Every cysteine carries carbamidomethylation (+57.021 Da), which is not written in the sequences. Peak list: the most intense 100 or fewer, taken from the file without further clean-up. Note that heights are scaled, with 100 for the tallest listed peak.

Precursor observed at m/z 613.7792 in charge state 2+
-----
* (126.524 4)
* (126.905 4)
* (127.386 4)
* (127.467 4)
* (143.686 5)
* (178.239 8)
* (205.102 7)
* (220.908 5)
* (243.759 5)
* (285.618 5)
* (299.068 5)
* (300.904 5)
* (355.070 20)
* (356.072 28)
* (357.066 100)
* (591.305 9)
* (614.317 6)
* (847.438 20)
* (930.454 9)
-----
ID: TMM[Oxidation]QQSSELR (0.50) or TM[Oxidation]MQQSSELR (0.10)
Positional isomers that this scan does not fully resolve.
Neutral mass: 1225.544 Da
Annotation, taking the likeliest candidate: 591.305 y5, 847.438 y7, 205.102 a2

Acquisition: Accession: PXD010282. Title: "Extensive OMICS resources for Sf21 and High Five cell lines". The study covers Spodoptera frugiperda and Trichoplusia ni. Experimental condition: strain: High Five; material: cells; extract: tryptic peptides, high pH reversed-phase prefractionated; method: MaxQuant Andromeda peak list, HCD FTMS. Cleavage enzyme: trypsin. Note that fragments of known charge are reported as if singly charged.